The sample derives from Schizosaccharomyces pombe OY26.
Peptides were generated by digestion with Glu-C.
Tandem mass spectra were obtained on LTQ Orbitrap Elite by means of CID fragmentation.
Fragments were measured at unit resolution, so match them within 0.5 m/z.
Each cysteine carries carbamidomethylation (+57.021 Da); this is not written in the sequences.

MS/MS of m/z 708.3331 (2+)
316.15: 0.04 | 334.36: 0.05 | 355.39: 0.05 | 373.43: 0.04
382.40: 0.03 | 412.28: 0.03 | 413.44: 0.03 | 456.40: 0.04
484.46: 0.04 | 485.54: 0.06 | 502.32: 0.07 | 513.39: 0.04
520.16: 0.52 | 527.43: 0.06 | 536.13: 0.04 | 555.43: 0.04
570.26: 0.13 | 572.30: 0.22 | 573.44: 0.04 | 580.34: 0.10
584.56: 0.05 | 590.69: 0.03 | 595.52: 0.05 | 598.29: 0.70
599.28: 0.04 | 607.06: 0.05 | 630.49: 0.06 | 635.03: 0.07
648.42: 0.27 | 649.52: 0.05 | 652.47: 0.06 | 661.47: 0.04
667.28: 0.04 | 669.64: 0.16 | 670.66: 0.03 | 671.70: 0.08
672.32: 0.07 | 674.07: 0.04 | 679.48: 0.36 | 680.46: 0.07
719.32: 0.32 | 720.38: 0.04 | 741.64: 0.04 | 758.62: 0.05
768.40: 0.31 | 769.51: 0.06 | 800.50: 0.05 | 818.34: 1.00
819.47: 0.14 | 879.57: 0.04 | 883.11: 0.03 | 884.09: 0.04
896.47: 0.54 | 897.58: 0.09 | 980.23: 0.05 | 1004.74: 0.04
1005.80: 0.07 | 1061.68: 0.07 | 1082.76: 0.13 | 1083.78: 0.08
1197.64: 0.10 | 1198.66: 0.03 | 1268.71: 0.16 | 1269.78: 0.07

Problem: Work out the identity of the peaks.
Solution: y4 (520.16) | y5 +Q (648.42) | y6 +A (719.32) | y7 +V (818.34) | b4 (355.39) | b5 +G (412.28) | b6 +W (598.29) | b8 +VA (768.40) | b9 +Q (896.47) | b10 +W (1082.76) | b11 +D (1197.64) | b12 +A (1268.71) | y3-18 (316.15) | y7-18 (800.50) | b6-18 (580.34) | b7-18 (679.48) | b9-17 (879.57) | a6 (570.26) | b6 isotope (599.28) | y5 isotope (649.52) | b7-18 isotope (680.46) | y6 isotope (720.38) | b8 isotope (769.51) | y7 isotope (819.47) | b9 isotope (897.58) | b10 isotope (1083.78) | b11 isotope (1198.66) | b12 isotope (1269.78)

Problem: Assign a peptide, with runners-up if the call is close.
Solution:
#1 GLPSGWVAQWDAE (confidence 99%)

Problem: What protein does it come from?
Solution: WW domain-containing protein C660.06 (SPBC660.06, O94426), residues 9 to 21.

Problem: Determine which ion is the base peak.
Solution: m/z 818.34 is assigned as y7, that is, the last 7 residues (VAQWDAE), charge 1+.

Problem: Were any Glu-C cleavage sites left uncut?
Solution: No site was missed.

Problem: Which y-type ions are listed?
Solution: y4, y5, y6 and y7.